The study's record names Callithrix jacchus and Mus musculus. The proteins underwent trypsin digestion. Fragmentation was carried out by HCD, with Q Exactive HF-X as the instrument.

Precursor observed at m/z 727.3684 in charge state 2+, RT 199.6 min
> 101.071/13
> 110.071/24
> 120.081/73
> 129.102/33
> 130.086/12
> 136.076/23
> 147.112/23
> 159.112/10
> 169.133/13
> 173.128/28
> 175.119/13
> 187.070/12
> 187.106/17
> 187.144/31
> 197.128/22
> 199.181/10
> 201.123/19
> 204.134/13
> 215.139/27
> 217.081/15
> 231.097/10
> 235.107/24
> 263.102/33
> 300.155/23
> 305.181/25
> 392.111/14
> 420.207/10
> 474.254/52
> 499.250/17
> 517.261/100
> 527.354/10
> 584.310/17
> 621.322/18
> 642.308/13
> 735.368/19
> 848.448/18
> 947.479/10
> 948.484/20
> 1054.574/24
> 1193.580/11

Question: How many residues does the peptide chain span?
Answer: 13 residues long.

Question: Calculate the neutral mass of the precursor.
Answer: That works out to 1452.722 Da: (m/z − 1.00728) × 2.

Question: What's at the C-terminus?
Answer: Lysine (K)

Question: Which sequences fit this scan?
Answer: LTLDTM[Oxidation]FVPN[Deamidated]TGK (high)

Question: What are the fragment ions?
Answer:
517.26: y5
120.08: Imm-F
129.10: y1-H2O
187.14: a2
215.14: b2
305.18: y3
300.16: y6-NH3(2+)
147.11: y1
197.13: b2-H2O
187.11: y2-NH3
499.25: y5-H2O
217.08: int DT
204.13: y2
130.09: y1-NH3
947.48: y9-CH4SO
420.21: y4

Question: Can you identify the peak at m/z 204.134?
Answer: m/z: 204.134 | Ion: y2 | Description: the last 2 residues (GK), charge 1+